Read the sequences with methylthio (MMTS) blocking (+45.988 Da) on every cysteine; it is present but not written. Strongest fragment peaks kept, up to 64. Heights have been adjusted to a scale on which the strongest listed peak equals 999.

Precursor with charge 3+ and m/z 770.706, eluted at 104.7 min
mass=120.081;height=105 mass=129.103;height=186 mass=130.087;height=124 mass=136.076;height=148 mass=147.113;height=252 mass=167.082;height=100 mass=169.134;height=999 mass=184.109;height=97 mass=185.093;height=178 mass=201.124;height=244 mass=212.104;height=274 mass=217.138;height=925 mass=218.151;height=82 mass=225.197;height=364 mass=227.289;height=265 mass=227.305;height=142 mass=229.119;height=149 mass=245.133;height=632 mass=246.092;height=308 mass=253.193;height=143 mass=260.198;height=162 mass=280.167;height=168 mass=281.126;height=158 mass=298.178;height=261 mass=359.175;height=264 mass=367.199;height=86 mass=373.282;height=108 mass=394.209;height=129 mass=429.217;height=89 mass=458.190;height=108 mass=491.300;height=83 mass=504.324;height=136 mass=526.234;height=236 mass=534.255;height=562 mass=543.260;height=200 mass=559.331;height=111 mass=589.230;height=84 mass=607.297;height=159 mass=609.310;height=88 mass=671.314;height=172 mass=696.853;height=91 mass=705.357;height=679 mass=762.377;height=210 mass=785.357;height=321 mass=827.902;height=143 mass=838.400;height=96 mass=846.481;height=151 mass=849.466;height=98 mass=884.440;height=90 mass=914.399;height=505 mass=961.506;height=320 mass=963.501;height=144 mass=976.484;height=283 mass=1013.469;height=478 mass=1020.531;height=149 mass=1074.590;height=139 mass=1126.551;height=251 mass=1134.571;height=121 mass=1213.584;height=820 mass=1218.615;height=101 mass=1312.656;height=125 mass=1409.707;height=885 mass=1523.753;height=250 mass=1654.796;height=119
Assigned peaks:
534.26 → y4
671.31 → y5
785.36 → y6
914.40 → y7
1013.47 → y8
1126.55 → y9
1213.58 → y10
607.30 → y10^2
1312.66 → y11
1409.71 → y12
705.36 → y12^2
1523.75 → y13
762.38 → y13^2
1654.80 → y14
827.90 → y14^2
884.44 → y15^2
976.48 → y17^2
245.13 → b2
359.18 → b3
543.26 → b5
526.23 → b5-17
217.14 → a2
167.08 → int. PS-18
184.11 → int. NP-28
185.09 → int. PS
201.12 → int. SL
212.10 → int. NP
229.12 → int. VE
246.09 → int. MN
280.17 → int. PSL-18
298.18 → int. PSL
429.22 → int. PSLM
Top hit: LMNPSLMNPVSLVENHPLCR
Confidence: fairly confident
Modifications: only the fixed ones
Chemical formula: C98H164N28O28S4
Theoretical neutral mass: 2309.1153 Da
Share of listed intensity explained: 65%
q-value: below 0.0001
Precursor neutral mass: 2309.096 Da
Order not fixed by the main ion series: L1-M2, P4-S5, P17-R20

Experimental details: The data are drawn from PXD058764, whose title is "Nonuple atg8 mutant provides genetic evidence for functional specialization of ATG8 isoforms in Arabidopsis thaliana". Organism(s): Arabidopsis thaliana. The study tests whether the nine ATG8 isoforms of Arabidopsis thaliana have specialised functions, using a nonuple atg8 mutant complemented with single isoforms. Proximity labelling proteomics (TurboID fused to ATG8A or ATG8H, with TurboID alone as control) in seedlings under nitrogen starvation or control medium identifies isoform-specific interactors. Conditions of this sample: strain: Col-0; material: seedlings, 7-day-old; extract: streptavidin pull-down of biotinylated proteins, on-bead trypsin digest. Digestion was done with trypsin. Fragmentation by HCD; spectra measured on Orbitrap Exploris 480.